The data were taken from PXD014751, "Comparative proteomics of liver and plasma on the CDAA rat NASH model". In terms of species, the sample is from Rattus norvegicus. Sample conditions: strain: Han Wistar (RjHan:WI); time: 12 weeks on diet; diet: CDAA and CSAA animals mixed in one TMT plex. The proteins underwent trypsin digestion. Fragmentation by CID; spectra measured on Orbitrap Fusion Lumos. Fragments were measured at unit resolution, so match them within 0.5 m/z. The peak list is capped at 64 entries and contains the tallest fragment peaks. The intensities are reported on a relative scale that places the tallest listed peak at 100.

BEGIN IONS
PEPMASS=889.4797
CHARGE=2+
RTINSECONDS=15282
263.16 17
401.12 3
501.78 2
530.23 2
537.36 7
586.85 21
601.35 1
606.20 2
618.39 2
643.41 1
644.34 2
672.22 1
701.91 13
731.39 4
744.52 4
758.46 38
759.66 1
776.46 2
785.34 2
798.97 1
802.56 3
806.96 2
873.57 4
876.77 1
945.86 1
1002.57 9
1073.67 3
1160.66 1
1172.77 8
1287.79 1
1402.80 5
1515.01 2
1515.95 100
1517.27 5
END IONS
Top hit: (tmt)-QFLLAAEAVDDIPF (0.99)
Chemical formula: C81[13C]4H129N16[15N]O24
Theoretical neutral mass: 1776.9501 Da
Precursor mass error: -2.9 ppm
Bonds covered: 9 of 13
Precursor neutral mass: 1776.945 Da
Termini: one end was not made by the enzyme
Order not shown by the fragments: Q1-L3, D11-I12, P13-F14
Labelled peaks: y2+ at 263.16, y7+ at 776.46, y11+ at 1160.66, b3+ at 618.39, b4+ at 731.39, b5+ at 802.56, b6+ at 873.57, b7+ at 1002.57, b8+ at 1073.67, b9+ at 1172.77, b10+ at 1287.79, b12+ at 1515.95, y7-H2O+ at 758.46, b3-NH3+ at 601.35, y13-H2O++ or b11++ at 701.91, y7-H2O+ 13C at 759.66